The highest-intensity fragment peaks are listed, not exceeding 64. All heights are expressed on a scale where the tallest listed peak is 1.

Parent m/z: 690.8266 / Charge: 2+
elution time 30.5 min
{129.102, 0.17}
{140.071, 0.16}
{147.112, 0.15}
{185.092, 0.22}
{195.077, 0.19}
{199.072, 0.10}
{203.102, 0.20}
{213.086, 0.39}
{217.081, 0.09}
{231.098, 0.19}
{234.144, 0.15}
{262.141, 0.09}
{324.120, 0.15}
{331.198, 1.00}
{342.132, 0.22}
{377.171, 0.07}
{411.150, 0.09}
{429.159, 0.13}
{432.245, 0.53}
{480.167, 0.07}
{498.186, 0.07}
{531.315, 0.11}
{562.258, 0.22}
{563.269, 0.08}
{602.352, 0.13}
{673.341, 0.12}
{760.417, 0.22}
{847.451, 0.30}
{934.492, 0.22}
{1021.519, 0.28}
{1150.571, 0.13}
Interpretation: ETESSSASAVTPSK
Confidence in the match: 0.99
Modifications: none
Molecular formula: C55H93N15O26
Calculated monoisotopic mass: 1379.6416 Da
Intensity explained: 79%
Bond coverage: 11 of 13
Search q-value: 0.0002
Species: Rattus norvegicus
Measured neutral mass: 1379.639 Da
Order not fixed by the main ion series: E1-T2, A7-S8
Ions assigned: [(147.112, "y1"), (234.144, "y2"), (331.198, "y3"), (432.245, "y4"), (531.315, "y5"), (602.352, "y6"), (760.417, "y8"), (847.451, "y9"), (934.492, "y10"), (1021.519, "y11"), (1150.571, "y12"), (231.098, "b2"), (129.102, "y1-H2O"), (213.086, "b2-H2O"), (342.132, "b3-H2O"), (429.159, "b4-H2O"), (203.102, "a2"), (185.092, "PS internal"), (199.072, "ES-H2O internal"), (217.081, "ES internal")]

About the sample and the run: Organism(s): Rattus norvegicus. Sample details: material: neonatal cardiomyocyte and sympathetic neuron co-culture cells; treatment: co-culture with sympathetic stellate neurons. Cleavage enzyme: trypsin. Tandem mass spectra were obtained on Q Exactive.